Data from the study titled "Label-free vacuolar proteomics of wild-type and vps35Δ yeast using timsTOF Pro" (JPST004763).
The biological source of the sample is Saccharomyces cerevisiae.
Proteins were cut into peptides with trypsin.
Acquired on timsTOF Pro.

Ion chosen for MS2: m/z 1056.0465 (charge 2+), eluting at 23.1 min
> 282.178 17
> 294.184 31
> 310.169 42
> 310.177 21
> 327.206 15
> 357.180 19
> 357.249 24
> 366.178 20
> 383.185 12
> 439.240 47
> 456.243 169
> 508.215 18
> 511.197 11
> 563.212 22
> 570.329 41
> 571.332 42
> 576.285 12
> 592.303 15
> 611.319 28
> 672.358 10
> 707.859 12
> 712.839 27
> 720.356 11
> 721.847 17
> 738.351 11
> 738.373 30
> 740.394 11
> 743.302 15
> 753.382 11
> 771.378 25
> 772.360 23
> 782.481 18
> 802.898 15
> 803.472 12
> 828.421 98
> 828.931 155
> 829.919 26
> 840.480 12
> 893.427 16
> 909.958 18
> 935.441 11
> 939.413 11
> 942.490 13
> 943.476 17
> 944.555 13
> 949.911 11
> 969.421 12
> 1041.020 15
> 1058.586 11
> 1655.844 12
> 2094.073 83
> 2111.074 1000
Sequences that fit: {"QVVEPGQNAYDQIVLYFK": 0.90}
Modified residues: none
Calculated mass: 2110.0735 Da
Share of listed intensity explained: 64%
Bond coverage: 7 of 17
Protein match: Dephospho-CoA kinase CAB5 (CAB5, Q03941)
Species: Saccharomyces cerevisiae
Order not fixed by the main ion series: Q1-V2, P5-Q7, N8-Q12, I13-V14, L15-Y16, F17-K18
Assignments:
> 282.178 17 (?)
> 294.184 31 (y2)
> 310.169 42 (?)
> 310.177 21 (b3-NH3)
> 327.206 15 (b3)
> 357.180 19 (internal-DQI)
> 357.249 24 (?)
> 366.178 20 (?)
> 383.185 12 (?)
> 439.240 47 (?)
> 456.243 169 (b4)
> 508.215 18 (?)
> 511.197 11 (?)
> 563.212 22 (?)
> 570.329 41 (y4)
> 571.332 42 (?)
> 576.285 12 (?)
> 592.303 15 (b6-H2O)
> 611.319 28 (?)
> 672.358 10 (?)
> 707.859 12 (?)
> 712.839 27 (?)
> 720.356 11 (b7-H2O)
> 721.847 17 (?)
> 738.351 11 (?)
> 738.373 30 (b7)
> 740.394 11 (?)
> 743.302 15 (?)
> 753.382 11 (?)
> 771.378 25 (y13-NH3^2)
> 772.360 23 (?)
> 782.481 18 (y6)
> 802.898 15 (?)
> 803.472 12 (?)
> 828.421 98 (y14^2)
> 828.931 155 (?)
> 829.919 26 (?)
> 840.480 12 (?)
> 893.427 16 (?)
> 909.958 18 (?)
> 935.441 11 (?)
> 939.413 11 (?)
> 942.490 13 (y16^2)
> 943.476 17 (?)
> 944.555 13 (?)
> 949.911 11 (?)
> 969.421 12 (?)
> 1041.020 15 (?)
> 1058.586 11 (?)
> 1655.844 12 (y14)
> 2094.073 83 (?)
> 2111.074 1000 (precursor)